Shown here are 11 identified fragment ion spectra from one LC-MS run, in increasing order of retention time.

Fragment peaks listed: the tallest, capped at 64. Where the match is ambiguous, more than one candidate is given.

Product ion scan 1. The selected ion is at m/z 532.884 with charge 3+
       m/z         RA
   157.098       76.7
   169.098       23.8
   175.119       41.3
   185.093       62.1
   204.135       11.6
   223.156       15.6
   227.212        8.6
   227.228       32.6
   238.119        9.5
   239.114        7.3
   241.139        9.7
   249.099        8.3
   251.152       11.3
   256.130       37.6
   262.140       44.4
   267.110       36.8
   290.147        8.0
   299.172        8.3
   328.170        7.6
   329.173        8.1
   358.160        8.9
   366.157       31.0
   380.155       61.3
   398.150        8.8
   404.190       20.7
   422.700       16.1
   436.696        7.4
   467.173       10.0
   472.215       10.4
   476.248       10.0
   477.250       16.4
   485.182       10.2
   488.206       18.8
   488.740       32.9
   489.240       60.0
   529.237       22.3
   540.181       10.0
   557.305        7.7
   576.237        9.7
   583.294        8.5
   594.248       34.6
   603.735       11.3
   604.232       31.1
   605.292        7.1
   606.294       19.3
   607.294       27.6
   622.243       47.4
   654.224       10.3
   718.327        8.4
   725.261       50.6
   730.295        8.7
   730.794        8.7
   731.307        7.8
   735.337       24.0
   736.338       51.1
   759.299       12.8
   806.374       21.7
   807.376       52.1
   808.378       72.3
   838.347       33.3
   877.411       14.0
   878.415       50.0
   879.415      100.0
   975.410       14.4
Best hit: HEMSHHIANC[+45.9877]EDK, probable, 90%
Protein match: Uncharacterized protein LOC405758 (gtsf1, Q7ZUF8)
Peak assignments:
y2 262.14
y4 540.18
y5 654.22
y6 725.26
y7 838.35
y8 975.41
y8^2+ 488.21
y12^2+ 730.30
b2 267.11
b3 398.15
b4 485.18
b5 622.24
b6 759.30
b6^2+ 380.16
b7^2+ 436.70
b8^2+ 472.22
b9^2+ 529.24
b10^2+ 603.74
b2-18 249.10
b4-18 467.17
b5-18 604.23
a2 239.11
a5 594.25
a6 731.31
internal IAN 299.17
y12^2+ 13C 730.79

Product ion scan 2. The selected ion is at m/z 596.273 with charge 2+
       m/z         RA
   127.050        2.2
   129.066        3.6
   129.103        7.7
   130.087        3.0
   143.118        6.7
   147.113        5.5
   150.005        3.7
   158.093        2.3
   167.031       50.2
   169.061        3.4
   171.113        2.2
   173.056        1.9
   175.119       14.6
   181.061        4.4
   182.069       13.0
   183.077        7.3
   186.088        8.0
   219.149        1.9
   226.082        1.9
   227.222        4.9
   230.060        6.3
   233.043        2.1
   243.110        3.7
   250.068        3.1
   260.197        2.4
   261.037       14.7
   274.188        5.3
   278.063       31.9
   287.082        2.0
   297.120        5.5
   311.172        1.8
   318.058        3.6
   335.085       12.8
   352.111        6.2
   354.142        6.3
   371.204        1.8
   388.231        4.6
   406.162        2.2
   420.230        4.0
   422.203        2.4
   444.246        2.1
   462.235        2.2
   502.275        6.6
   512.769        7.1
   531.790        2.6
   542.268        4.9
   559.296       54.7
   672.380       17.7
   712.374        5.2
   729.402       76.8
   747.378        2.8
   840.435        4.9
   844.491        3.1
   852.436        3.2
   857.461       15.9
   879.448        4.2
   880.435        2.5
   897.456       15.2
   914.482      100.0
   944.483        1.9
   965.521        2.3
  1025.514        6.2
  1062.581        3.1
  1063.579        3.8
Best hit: C[+45.9877]QGQGLGNNVR, probable, 90%
Protein match: Filamin-A isoform X1 (flna, A0A8M3AYA1)
Peak assignments:
y1 175.12
y2 274.19
y3 388.23
y4 502.28
y5 559.30
y6 672.38
y7 729.40
y8 857.46
y9 914.48
b2 278.06
b3 335.09
y1-17 158.09
y3-17 371.20
y5-17 542.27
y7-17 712.37
y8-17 840.44
y9-17 897.46
y10-17 1025.51
b2-17 261.04
b3-17 318.06
a2 250.07
internal GL-28 143.12
internal GL 171.11
internal QG 186.09
internal GQG 243.11

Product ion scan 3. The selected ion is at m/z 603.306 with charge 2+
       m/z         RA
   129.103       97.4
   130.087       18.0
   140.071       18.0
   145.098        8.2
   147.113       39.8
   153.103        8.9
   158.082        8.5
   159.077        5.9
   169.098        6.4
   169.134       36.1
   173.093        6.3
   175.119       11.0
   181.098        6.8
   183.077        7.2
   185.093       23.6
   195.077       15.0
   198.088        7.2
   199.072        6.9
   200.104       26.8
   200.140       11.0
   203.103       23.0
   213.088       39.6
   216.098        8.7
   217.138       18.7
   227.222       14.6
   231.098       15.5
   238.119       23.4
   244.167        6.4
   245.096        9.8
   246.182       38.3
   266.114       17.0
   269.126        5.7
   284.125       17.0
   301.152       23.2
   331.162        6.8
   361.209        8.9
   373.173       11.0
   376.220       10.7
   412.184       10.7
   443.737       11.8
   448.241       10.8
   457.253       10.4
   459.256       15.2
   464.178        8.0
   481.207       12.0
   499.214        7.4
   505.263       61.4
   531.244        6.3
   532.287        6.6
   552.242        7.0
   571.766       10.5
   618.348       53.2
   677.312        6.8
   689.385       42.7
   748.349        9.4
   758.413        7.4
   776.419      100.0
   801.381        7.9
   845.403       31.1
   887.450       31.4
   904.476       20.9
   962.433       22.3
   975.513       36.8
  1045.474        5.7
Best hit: ETAQSALGSDVK, secure, 99%
Calculated monoisotopic mass: 1204.5935 Da
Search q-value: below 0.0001
Protein match: Heat shock 70 kDa protein 14 (hspa14, Q5RGE6)
Order not shown by the fragments: E1-T2
Peak assignments:
y1 147.11
y2 246.18
y3 361.21
y4 448.24
y5 505.26
y6 618.35
y7 689.39
y8 776.42
y9 904.48
y10 975.51
b2 231.10
b9 845.40
y1-18 129.10
y1-17 130.09
y8-18 758.41
y9-17 887.45
y9-18^2+ 443.74
b2-18 213.09
b3-18 284.13
b4-18 412.18
b5-18 499.21
a2 203.10
internal TA-28 145.10
internal SA 159.08
internal TA 173.09
internal QS-18 198.09
internal AQ 200.10
internal QS 216.10
internal TAQ 301.15
internal LGSD 373.17

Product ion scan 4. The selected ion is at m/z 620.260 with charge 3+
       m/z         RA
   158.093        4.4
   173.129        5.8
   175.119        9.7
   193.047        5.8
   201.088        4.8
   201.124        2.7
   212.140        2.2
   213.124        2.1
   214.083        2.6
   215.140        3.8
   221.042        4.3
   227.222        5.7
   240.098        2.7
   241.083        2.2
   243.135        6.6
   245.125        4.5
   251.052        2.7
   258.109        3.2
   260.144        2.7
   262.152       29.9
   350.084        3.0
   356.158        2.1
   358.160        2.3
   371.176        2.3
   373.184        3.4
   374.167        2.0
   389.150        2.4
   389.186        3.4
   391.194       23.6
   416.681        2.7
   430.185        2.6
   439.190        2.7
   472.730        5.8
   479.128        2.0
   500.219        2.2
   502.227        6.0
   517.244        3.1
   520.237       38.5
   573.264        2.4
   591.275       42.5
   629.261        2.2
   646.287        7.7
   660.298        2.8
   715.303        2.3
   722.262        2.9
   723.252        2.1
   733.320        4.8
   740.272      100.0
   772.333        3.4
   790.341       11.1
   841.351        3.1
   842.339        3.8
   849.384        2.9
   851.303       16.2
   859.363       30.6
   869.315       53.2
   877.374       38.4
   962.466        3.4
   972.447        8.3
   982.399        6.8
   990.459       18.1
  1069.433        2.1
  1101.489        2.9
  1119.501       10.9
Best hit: KMEQESGSLEC[+45.9877]AEESR, probable, 90%
Protein match: Myosin-9 isoform X1 (myh9b, A0AC58J082)
Peak assignments:
y1 175.12
y2 262.15
y3 391.19
y4 520.24
y5 591.28
y6 740.27
y7 869.32
y8 982.40
y9 1069.43
b2 260.14
b3 389.19
b4 517.24
b5 646.29
b6 733.32
b7 790.34
b8 877.37
b8^2+ 439.19
b9 990.46
b10 1119.50
y1-17 158.09
y2-17 245.13
y3-18 373.18
y3-17 374.17
y4-18 502.23
y5-18 573.26
y6-18 722.26
y6-17 723.25
y7-18 851.30
b3-18 371.18
b4-17 500.22
b5-17 629.26
b6-18 715.30
b6-18^2+ 358.16
b7-18 772.33
b8-18 859.36
b8-18^2+ 430.19
b9-18 972.45
b10-18 1101.49
a8 849.38
a9 962.47
internal SL-28 173.13
internal C[+45.9877]A-28 193.05
internal AE 201.09
internal SL 201.12
internal LE-28 215.14
internal C[+45.9877]A 221.04
internal EQ-18 240.10
internal LE 243.14
internal EQ 258.11
internal EC[+45.9877]A 350.08
internal MEQ 389.15
internal EC[+45.9877]AE 479.13

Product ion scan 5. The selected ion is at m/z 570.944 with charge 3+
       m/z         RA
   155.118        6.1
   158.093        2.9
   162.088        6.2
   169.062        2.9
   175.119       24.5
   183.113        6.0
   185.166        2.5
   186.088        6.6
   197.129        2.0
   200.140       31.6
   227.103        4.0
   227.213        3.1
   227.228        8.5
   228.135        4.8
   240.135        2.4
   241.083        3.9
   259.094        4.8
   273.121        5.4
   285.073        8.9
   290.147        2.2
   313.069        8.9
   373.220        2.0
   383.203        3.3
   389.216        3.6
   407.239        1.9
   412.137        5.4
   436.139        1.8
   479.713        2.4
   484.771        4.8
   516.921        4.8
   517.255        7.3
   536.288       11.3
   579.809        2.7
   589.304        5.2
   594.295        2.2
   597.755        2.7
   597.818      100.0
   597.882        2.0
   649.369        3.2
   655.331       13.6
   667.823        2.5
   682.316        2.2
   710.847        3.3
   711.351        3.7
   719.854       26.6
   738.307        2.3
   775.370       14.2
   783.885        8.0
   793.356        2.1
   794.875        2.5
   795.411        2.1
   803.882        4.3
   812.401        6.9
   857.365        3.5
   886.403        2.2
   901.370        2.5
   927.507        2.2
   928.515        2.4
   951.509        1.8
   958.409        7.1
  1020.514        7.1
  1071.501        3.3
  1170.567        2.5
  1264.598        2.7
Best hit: SGQEDPERYLFVDR, secure, 99%
Calculated monoisotopic mass: 1709.8009 Da
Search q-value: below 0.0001
Protein match: Myosin-10 isoform X1 (myh10, A0A8M3BA62)
Order not shown by the fragments: P6-E7, R8-Y9
Peak assignments:
y1 175.12
y2 290.15
y3 389.22
y4 536.29
y5 649.37
y7^2+ 484.77
y9^2+ 597.82
y10^2+ 655.33
y11^2+ 719.85
y12^2+ 783.89
y13^2+ 812.40
b3 273.12
y1-17 158.09
y6-17 795.41
y7-17 951.51
y9-17^2+ 589.30
y11-18^2+ 710.85
y12-17^2+ 775.37
y13-17^2+ 803.88
internal GQ 186.09
internal PE 227.10
internal PER 383.20
y11-18^2+ 13C 711.35

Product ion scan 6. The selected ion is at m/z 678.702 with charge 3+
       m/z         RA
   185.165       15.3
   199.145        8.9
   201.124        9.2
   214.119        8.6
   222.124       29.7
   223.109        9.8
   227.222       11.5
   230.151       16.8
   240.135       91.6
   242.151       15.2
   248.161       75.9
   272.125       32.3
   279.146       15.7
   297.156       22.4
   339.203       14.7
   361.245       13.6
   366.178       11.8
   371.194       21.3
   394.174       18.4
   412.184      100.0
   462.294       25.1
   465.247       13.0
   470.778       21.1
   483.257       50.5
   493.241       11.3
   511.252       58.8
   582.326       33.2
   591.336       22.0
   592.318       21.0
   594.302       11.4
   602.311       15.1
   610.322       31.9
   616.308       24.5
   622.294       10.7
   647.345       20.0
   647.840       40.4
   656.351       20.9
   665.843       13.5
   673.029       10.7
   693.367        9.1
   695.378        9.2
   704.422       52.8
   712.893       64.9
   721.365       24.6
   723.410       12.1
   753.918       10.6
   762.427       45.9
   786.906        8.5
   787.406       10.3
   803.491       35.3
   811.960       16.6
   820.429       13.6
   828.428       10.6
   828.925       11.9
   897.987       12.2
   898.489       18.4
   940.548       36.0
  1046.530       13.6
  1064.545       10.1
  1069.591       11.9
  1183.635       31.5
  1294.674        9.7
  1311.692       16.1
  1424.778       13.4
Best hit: (pyro)-QKGDVVLQNEHVIETLTK, secure, 99%
Calculated monoisotopic mass: 2033.0793 Da
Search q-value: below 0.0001
Protein match: Unconventional myosin-Ic (myo1cb, A0A286Y9H2)
Order not shown by the fragments: Q1-K2, T17-K18
Peak assignments:
y2 248.16
y3 361.25
y4 462.29
y5 591.34
y6 704.42
y7 803.49
y8 940.55
y8^2+ 470.78
y9 1069.59
y10 1183.64
y10^2+ 592.32
y11 1311.69
y11^2+ 656.35
y12 1424.78
y12^2+ 712.89
y13^2+ 762.43
y14^2+ 811.96
y16^2+ 897.99
b2 240.14
b3 297.16
b4 412.18
b5 511.25
b6 610.32
b7 723.41
b9^2+ 483.26
b11^2+ 616.31
b12^2+ 665.84
b14^2+ 786.91
y2-18 230.15
y11-17 1294.67
y11-18^2+ 647.35
y11-17^2+ 647.84
y13-17^2+ 753.92
b2-18 222.12
b2-17 223.11
b3-18 279.15
b4-18 394.17
b5-18 493.24
b15-18^2+ 828.43
a6 582.33
p-17^3+ 673.03
internal VV 199.15
internal LQ 242.15
internal GDV 272.13
internal EHV 366.18
internal GDVV 371.19
b14^2+ 13C 787.41
b15-18^2+ 13C 828.93
y16^2+ 13C 898.49

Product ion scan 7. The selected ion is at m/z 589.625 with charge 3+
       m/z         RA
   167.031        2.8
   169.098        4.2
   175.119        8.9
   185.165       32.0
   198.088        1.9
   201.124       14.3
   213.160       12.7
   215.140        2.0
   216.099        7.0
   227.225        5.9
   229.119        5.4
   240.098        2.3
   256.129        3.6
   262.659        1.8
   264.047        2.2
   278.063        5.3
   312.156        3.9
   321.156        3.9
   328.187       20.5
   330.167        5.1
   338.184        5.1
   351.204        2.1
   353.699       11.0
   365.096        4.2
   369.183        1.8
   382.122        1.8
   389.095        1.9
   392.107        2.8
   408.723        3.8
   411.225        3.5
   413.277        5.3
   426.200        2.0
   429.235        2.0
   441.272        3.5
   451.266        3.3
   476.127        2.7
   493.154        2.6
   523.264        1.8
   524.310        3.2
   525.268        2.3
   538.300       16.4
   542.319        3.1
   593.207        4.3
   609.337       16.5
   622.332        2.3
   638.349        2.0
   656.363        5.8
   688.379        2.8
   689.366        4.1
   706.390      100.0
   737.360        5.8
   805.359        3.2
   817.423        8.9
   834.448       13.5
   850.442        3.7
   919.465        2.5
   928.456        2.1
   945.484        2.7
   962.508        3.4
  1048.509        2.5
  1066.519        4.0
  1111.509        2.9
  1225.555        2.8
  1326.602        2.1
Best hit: IVDITNC[+45.9877]QQPASLYR, probable, 90%
Protein match: Vitellogenin 3, phosvitinless isoform X1 (vtg3, A0AC58GPD5)
Peak assignments:
y1 175.12
y2 338.18
y3 451.27
y4 538.30
y5 609.34
y6 706.39
y6^2+ 353.70
y7 834.45
y8 962.51
y9 1111.51
y10 1225.56
y11 1326.60
b2 213.16
b3 328.19
b4 441.27
b5 542.32
b6 656.36
b7 805.36
y2-17 321.16
y6-18 688.38
y6-17 689.37
y7-17 817.42
y7-18^2+ 408.72
y8-17 945.48
b5-18 524.31
b6-18 638.35
a2 185.17
a4 413.28
internal PA 169.10
internal TN-18 198.09
internal SL 201.12
internal IT 215.14
internal TN 216.10
internal DI 229.12
internal PAS 256.13
internal NC[+45.9877] 264.05
internal C[+45.9877]Q 278.06
internal DIT-18 312.16
internal DIT 330.17
internal TNC[+45.9877] 365.10
internal NC[+45.9877]Q 392.11
internal VDIT 429.24
internal TNC[+45.9877]Q 493.15

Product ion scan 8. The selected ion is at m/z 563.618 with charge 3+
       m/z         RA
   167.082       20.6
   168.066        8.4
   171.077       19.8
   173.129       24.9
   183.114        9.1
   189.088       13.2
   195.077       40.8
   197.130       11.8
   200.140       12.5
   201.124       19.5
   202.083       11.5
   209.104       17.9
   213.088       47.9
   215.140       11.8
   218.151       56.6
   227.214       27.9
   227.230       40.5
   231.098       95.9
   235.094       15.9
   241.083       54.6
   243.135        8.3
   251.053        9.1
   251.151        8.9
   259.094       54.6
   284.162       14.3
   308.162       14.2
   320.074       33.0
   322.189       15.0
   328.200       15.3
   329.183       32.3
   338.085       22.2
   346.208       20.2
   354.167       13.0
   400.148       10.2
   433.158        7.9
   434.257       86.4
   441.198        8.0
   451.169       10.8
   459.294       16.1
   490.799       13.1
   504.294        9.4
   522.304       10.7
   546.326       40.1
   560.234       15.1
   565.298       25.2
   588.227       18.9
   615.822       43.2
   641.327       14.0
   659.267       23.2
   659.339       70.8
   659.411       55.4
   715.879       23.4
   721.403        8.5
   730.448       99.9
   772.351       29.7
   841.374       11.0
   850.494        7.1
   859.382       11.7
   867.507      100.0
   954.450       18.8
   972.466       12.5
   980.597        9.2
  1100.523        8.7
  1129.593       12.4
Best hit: EELSTC[+45.9877]IHALSIQAK, probable, 90%
Protein match: BolA-like protein 1 (bola1, A0A8M1N196)
Peak assignments:
y2 218.15
y3 346.21
y4 459.29
y5 546.33
y6 659.41
y7 730.45
y8 867.51
y8^2+ 434.26
y9 980.60
y9^2+ 490.80
y10 1129.59
y10^2+ 565.30
y11^2+ 615.82
y12^2+ 659.34
y13^2+ 715.88
b2 259.09
y2-18 200.14
y2-17 201.12
y3-18 328.20
y3-17 329.18
b2-18 241.08
b3-18 354.17
b4-18 441.20
a2 231.10
internal ST-18 171.08
internal ST 189.09
internal HA 209.10
internal EL-28 215.14
internal EL 243.14
internal TC[+45.9877] 251.05
internal IH 251.15
internal STC[+45.9877]-18 320.07
internal IHA 322.19
internal STC[+45.9877] 338.09
internal C[+45.9877]IH 400.15
internal LSTC[+45.9877] 451.17

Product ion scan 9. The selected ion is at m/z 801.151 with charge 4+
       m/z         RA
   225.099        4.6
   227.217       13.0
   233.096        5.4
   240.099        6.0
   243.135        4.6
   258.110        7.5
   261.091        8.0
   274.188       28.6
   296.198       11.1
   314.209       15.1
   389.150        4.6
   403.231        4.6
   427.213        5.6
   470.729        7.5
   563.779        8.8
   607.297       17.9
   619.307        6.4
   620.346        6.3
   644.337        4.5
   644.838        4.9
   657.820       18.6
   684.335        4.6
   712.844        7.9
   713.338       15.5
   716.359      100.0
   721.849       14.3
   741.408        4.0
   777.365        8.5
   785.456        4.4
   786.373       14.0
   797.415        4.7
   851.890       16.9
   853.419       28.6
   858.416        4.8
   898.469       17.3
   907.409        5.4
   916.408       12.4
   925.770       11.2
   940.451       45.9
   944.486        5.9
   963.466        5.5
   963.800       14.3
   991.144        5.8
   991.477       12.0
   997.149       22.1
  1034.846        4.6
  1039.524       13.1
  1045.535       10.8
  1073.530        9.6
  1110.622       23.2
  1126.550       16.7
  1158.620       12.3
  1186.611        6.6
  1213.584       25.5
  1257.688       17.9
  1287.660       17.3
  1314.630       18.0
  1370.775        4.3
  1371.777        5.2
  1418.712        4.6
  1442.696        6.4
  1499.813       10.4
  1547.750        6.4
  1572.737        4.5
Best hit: VLTLSDRPLDFLEMEQTSSVSHPSEEVR, secure, 99%
Calculated monoisotopic mass: 3200.5660 Da
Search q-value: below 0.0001
Order not shown by the fragments: S5-D6, P8-D10, S24-E25, V27-R28
Peak assignments:
y2 274.19
y3 403.23
y5 619.31
y6 716.36
y7 853.42
y7^2+ 427.21
y8 940.45
y8^2+ 470.73
y9 1039.52
y10 1126.55
y10^2+ 563.78
y11 1213.58
y11^2+ 607.30
y12 1314.63
y12^2+ 657.82
y13 1442.70
y13^2+ 721.85
y14^2+ 786.37
y15^2+ 851.89
y16^2+ 916.41
y22^3+ 858.42
y24^3+ 925.77
y25^3+ 963.47
y26^3+ 997.15
y27^3+ 1034.85
b3 314.21
b7 785.46
b10 1110.62
b11 1257.69
b12 1370.78
b13 1499.81
b16^2+ 944.49
y13-18^2+ 712.84
y13-17^2+ 713.34
y14-18^2+ 777.37
y16-18^2+ 907.41
b3-18 296.20
b11-18^2+ 620.35
b13-18^2+ 741.41
b19-17^2+ 1073.53
internal SH 225.10
internal EM-28 233.10
internal EQ-18 240.10
internal LE 243.14
internal EQ 258.11
internal EM 261.09
internal MEQ 389.15
y25^3+ 13C 963.80
b12 13C 1371.78

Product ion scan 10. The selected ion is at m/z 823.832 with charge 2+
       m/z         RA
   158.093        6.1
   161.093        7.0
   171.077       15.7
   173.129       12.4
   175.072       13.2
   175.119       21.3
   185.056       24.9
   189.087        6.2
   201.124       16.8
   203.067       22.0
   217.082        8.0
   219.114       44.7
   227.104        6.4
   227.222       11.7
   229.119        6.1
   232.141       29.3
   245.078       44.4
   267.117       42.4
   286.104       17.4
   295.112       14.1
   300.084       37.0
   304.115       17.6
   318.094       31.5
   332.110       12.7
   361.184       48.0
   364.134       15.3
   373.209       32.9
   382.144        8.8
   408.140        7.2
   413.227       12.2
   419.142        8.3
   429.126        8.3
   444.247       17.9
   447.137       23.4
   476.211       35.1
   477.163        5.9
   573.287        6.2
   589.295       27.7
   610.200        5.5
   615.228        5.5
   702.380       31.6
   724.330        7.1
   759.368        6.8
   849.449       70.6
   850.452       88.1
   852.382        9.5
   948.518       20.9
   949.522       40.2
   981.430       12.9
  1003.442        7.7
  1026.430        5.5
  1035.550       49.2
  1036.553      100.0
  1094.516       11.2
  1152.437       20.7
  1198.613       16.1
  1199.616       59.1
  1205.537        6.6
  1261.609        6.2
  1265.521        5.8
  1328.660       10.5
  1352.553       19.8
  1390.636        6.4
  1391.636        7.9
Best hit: YMSIC[+45.9877]DEWEAPEK, probable, 90%
Protein match: Eukaryotic translation initiation factor 3 subunit B (eif3ba, X1WET9)
Peak assignments:
y3 373.21
y4 444.25
y5 573.29
y6 759.37
y8 1003.44
y9 1152.44
y10 1265.52
y11 1352.55
b2 295.11
b3 382.14
b3-18 364.13
a2 267.12

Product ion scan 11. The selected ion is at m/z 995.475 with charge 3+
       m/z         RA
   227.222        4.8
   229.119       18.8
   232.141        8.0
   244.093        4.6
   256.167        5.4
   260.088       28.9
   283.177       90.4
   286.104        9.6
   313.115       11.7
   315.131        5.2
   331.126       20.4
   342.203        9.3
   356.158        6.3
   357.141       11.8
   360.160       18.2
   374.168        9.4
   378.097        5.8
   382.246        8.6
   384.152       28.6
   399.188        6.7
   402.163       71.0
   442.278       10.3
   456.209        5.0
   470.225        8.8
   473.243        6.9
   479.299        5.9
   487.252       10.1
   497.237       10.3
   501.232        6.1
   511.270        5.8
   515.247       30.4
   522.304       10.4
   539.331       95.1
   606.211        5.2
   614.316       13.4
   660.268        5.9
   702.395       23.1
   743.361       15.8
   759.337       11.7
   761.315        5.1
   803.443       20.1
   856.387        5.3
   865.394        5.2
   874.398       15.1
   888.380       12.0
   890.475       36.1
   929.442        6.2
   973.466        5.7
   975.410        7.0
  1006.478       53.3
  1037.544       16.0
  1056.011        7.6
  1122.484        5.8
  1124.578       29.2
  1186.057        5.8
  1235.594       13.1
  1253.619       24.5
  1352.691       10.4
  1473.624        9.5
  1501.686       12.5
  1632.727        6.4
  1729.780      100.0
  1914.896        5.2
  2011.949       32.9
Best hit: SGDAAIVEMVPGKPMC[+45.9877]VESFSTYPPLGR, probable, 90%
Protein match: Elongation factor 1-alpha (eef1a, Q92005)
Peak assignments:
y2 232.14
y4 442.28
y5 539.33
y6 702.40
y7 803.44
y8 890.48
y9 1037.54
y10 1124.58
y11 1253.62
y13 1501.69
y15 1729.78
y15^2+ 865.39
y16^2+ 929.44
y17 1914.90
y18 2011.95
y18^2+ 1006.48
y19^2+ 1056.01
y21^2+ 1186.06
y22^2+ 1235.59
b3 260.09
b4 331.13
b5 402.16
b6 515.25
b7 614.32
b8 743.36
b9 874.40
b10 973.47
b14 1352.69
b16 1632.73
y5-17 522.30
b4-18 313.12
b5-18 384.15
b6-18 497.24
b9-18 856.39
a5 374.17
a6 487.25
internal VE 229.12
internal GDA 244.09
internal AAI 256.17
internal PGK 283.18
internal GDAA 315.13
internal IVE 342.20
internal VEM 360.16
internal PMC[+45.9877] 378.10
internal VPGK 382.25
internal IVEM 473.24
internal PGKPM 511.27
internal PMC[+45.9877]VE 606.21
internal PGKPMC[+45.9877] 660.27

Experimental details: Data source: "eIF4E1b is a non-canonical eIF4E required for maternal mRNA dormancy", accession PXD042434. Sample source (organism): Danio rerio. The study asks how the germline-specific cap-binding protein eIF4E1b stores and represses maternal mRNAs in zebrafish. Interaction partners were identified by anti-GFP immunoprecipitation with mass spectrometry from oocytes and embryos expressing GFP-tagged eIF4E1b or eIF4E1c, with wild-type lysates as bead controls. TMT proteomics of embryo stages and proteomics of mutant gonads were also performed. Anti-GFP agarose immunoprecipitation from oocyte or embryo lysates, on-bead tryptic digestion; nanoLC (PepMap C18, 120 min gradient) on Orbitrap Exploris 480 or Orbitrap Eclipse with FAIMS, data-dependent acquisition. enzyme=trypsin. Fragmented by HCD.